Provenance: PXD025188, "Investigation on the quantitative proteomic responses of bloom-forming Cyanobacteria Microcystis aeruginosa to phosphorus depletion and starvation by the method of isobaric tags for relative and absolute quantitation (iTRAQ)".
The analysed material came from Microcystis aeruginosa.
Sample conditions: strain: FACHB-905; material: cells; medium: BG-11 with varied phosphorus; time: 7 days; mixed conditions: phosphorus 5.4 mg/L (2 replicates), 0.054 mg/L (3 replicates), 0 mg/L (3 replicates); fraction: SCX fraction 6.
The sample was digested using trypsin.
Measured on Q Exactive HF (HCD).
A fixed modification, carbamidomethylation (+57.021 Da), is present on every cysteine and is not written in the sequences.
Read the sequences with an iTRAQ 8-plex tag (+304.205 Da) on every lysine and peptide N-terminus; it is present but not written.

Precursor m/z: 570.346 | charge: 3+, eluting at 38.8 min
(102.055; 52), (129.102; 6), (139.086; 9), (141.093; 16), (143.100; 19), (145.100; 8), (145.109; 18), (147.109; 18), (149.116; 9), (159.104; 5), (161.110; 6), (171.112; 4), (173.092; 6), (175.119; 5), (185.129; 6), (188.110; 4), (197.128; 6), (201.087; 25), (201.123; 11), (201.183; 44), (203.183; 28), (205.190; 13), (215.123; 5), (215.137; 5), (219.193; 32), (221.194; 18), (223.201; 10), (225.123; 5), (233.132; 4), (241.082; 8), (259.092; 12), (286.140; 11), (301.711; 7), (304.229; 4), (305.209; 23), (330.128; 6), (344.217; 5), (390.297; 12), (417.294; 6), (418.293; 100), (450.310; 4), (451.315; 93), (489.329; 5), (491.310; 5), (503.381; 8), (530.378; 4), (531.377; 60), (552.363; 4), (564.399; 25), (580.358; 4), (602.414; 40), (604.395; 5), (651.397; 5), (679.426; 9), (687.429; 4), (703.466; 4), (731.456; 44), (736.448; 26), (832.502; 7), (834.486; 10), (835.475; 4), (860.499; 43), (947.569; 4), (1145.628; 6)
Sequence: LIAEELGDIK, secure, 99%
Modified residues: only the fixed ones
Theoretical neutral mass: 1708.0232 Da
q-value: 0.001
Protein match: Uncharacterized protein (MAE_04710, B0JNC9)
Position in protein: 87-96
Species: Microcystis aeruginosa
Measured neutral mass: 1708.016 Da
Labelled peaks:
(102.055; 52) "imm. E", (129.102; 6) "none", (139.086; 9) "none", (141.093; 16) "none", (143.100; 19) "none", (145.100; 8) "none", (145.109; 18) "none", (147.109; 18) "none", (149.116; 9) "none", (159.104; 5) "none", (161.110; 6) "none", (171.112; 4) "internal LG", (173.092; 6) "internal AE-CO", (175.119; 5) "none", (185.129; 6) "internal IA", (188.110; 4) "none", (197.128; 6) "none", (201.087; 25) "internal AE", (201.123; 11) "none", (201.183; 44) "none", (203.183; 28) "none", (205.190; 13) "none", (215.123; 5) "none", (215.137; 5) "none", (219.193; 32) "none", (221.194; 18) "none", (223.201; 10) "none", (225.123; 5) "none", (233.132; 4) "none", (241.082; 8) "internal EE-H2O", (259.092; 12) "internal EE", (286.140; 11) "internal LGD", (301.711; 7) "none", (304.229; 4) "none", (305.209; 23) "whole tag", (330.128; 6) "internal AEE", (344.217; 5) "none", (390.297; 12) "a1", (417.294; 6) "none", (418.293; 100) "b1", (450.310; 4) "none", (451.315; 93) "y1", (489.329; 5) "none", (491.310; 5) "none", (503.381; 8) "a2", (530.378; 4) "none", (531.377; 60) "b2", (552.363; 4) "none", (564.399; 25) "y2", (580.358; 4) "none", (602.414; 40) "b3", (604.395; 5) "none", (651.397; 5) "none", (679.426; 9) "y3", (687.429; 4) "none", (703.466; 4) "a4", (731.456; 44) "b4", (736.448; 26) "y4", (832.502; 7) "y5-NH3", (834.486; 10) "none", (835.475; 4) "none", (860.499; 43) "b5", (947.569; 4) "none", (1145.628; 6) "b8"